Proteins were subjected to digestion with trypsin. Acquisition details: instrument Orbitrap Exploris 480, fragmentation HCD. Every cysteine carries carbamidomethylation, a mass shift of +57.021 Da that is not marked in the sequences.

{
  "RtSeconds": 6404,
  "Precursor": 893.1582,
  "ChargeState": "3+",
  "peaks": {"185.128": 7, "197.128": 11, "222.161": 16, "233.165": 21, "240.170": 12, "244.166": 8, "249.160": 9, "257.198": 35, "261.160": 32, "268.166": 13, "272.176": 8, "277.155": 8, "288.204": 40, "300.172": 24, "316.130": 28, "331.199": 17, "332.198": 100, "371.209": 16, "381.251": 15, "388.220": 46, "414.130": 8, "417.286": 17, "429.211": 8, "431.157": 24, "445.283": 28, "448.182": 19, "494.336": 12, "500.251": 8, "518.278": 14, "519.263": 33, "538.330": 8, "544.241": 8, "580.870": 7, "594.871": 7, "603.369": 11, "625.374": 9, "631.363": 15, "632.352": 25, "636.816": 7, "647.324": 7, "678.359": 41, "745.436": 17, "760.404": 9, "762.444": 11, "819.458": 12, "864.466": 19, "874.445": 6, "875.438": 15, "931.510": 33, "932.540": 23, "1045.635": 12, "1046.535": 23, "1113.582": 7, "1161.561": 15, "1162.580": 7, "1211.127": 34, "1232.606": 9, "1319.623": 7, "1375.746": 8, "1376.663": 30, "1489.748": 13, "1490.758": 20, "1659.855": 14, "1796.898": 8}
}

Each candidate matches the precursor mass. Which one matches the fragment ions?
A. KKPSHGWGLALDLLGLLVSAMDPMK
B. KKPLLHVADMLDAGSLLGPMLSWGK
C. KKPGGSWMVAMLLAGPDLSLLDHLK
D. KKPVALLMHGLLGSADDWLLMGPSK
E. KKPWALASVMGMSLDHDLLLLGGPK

Answer: D (KKPVALLMHGLLGSADDWLLMGPSK).

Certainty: confident
Matched peaks: 240.170 is b2-NH3 | 257.198 is b2 | 268.166 is internal PVA | 331.199 is y3 | 381.251 is internal PVAL | 388.220 is y4 | 494.336 is internal PVALL | 519.263 is y5 | 538.330 is b10^2 | 594.871 is b11^2 | 625.374 is internal PVALLM | 632.352 is y6 | 745.436 is y7 | 931.510 is y8 | 1046.535 is y9 | 1161.561 is y10 | 1211.127 is y23^2 | 1232.606 is y11 | 1319.623 is y12 | 1376.663 is y13 | 1489.748 is y14 | 1490.758 is y14 M+1 | 1659.855 is y16 | 1796.898 is y17